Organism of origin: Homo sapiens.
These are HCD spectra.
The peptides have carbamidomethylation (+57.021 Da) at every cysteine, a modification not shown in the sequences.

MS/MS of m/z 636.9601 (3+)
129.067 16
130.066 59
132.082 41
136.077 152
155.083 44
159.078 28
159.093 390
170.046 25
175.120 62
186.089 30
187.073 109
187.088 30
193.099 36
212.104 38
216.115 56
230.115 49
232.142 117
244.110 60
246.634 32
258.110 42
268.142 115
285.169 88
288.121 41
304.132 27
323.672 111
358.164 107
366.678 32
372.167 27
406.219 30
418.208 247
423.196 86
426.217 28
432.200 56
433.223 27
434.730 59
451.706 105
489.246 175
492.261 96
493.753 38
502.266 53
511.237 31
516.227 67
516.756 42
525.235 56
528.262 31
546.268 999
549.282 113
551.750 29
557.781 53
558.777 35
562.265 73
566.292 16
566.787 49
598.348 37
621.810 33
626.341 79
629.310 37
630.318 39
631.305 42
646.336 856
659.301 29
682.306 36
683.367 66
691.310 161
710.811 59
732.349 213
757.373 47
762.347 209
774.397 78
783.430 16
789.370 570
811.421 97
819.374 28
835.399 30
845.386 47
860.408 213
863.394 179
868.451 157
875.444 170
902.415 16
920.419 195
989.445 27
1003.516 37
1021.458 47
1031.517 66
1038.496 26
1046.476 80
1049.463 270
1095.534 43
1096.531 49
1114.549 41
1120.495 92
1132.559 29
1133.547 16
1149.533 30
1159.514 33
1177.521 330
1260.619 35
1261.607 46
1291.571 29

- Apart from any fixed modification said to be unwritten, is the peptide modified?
  No, none to report.

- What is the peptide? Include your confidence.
  REFEEATGEAGWGAGEGR - high, 99%

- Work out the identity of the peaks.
  AG internal = 129.067, TG internal = 159.078, imm W = 159.093, y1 = 175.120, GAG internal = 186.089, GE internal = 187.073, ATG-18 internal = 212.104, GW-28 internal = 216.115, ATG internal = 230.115, y2 = 232.142, GW internal = 244.110, GEA internal = 258.110, b2-18 = 268.142, TGE internal = 288.121, y7-17^2 = 358.164, y7^2 = 366.678, AGWG internal = 372.167, y4 = 418.208, b7-18^2 = 423.196, b7^2 = 432.200, b3 = 433.223, b8-18^2 = 451.706, y5 = 489.246, b9-18^2 = 516.227, b9^2 = 525.235, y6 = 546.268, b10-18^2 = 551.750, b4 = 562.265, b12^2 = 682.306, b5 = 691.310, b13^2 = 710.811, y7 = 732.349, b6 = 762.347, y8 = 789.370, a7 = 835.399, b7-18 = 845.386, y9 = 860.408, b7 = 863.394, b8-18 = 902.415, b8 = 920.419, y10 = 989.445, y11 = 1046.476, b9 = 1049.463, b10 = 1120.495, a11 = 1149.533, b11-18 = 1159.514, b11 = 1177.521

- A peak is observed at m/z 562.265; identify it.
  m/z 562.265 corresponds to b4, i.e. the first 4 residues (REFE), charge 1+.

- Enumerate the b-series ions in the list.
  b3, b4, b5, b6, b7, b8, b9, b10, b11, b12 and b13.

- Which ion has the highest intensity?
  That peak, m/z 546.268, is y6: the last 6 residues (GAGEGR), charge 1+.

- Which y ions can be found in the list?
  y1, y2, y4, y5, y6, y7, y8, y9, y10 and y11.